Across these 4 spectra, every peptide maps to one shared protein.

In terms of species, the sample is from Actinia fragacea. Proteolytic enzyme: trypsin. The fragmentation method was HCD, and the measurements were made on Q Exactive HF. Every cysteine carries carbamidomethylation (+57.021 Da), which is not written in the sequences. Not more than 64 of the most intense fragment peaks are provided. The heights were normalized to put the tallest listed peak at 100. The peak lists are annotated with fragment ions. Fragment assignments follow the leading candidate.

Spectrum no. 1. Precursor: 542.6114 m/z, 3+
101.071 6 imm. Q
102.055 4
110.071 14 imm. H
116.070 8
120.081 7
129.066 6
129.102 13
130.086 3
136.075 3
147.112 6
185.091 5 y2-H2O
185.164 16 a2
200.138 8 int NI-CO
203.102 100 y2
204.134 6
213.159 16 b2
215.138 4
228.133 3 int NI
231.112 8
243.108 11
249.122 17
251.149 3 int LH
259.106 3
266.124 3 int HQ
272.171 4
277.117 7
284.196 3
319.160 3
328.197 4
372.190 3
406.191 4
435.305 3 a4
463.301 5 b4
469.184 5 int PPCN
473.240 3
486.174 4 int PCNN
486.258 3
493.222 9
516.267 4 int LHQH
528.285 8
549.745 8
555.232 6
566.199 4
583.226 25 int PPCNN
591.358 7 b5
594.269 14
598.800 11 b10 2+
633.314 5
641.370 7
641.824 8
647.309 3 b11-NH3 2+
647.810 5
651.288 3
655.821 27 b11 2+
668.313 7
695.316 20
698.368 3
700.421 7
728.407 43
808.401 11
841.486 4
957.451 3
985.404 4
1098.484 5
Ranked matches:
1. VILHQHPPCNNIPS, probability 99%

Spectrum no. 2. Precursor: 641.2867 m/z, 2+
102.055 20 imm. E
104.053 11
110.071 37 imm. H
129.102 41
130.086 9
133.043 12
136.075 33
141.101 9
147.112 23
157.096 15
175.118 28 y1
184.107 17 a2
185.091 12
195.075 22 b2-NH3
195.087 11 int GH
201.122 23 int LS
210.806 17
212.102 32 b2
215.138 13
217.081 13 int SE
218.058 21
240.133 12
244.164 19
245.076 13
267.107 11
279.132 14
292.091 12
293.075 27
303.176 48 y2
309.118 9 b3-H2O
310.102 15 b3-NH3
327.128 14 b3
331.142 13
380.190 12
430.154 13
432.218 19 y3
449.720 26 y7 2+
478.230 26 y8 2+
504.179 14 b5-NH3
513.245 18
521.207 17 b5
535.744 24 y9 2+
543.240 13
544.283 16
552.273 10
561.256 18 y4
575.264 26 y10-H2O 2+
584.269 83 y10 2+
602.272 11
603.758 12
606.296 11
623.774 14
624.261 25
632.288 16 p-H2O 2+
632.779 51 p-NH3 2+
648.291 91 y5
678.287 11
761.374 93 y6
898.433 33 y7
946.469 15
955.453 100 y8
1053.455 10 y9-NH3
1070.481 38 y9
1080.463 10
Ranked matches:
1. NPDGHLSEEQR, probability 90%

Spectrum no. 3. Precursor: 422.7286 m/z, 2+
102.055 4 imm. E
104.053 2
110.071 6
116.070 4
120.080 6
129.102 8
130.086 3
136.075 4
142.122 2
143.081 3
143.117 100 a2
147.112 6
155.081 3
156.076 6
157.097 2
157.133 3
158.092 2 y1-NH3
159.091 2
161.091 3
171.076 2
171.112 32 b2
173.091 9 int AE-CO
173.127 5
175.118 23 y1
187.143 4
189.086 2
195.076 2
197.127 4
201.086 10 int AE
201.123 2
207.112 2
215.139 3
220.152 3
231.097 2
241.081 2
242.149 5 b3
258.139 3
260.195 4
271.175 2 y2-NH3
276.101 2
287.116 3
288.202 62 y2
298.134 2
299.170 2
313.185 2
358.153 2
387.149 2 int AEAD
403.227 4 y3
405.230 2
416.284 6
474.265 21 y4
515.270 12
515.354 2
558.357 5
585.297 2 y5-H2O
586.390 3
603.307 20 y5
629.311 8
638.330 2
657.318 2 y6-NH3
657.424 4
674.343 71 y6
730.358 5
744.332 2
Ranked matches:
1. GIAEADLR, probability 99%

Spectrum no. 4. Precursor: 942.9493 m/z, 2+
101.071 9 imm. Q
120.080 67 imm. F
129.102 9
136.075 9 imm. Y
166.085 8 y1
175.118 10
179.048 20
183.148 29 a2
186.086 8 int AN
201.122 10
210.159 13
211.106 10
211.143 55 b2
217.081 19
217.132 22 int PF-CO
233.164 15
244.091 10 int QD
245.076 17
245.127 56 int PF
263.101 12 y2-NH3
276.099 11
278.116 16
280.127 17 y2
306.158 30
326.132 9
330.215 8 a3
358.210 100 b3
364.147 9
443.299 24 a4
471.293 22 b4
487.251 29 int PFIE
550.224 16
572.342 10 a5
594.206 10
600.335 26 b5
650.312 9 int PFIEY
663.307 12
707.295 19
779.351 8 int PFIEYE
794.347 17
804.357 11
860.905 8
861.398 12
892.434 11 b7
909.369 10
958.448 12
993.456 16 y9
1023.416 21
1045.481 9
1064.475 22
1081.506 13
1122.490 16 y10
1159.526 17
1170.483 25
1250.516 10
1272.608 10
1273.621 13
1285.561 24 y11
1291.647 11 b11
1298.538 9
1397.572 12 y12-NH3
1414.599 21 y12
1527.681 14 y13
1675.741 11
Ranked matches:
1. LPFIEYEGDKVQDANF, probability 99%

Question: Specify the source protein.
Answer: Failed axon connections homolog (LOC116292858, A0A6P8HM51, Actinia tenebrosa).

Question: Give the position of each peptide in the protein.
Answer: VILHQHPPCNNIPS (66-79), LPFIEYEGDKVQDANF (113-128), NPDGHLSEEQR (140-150), GIAEADLR (222-229).

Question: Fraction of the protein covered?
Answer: Coverage: 49 of 402 residues, 12%.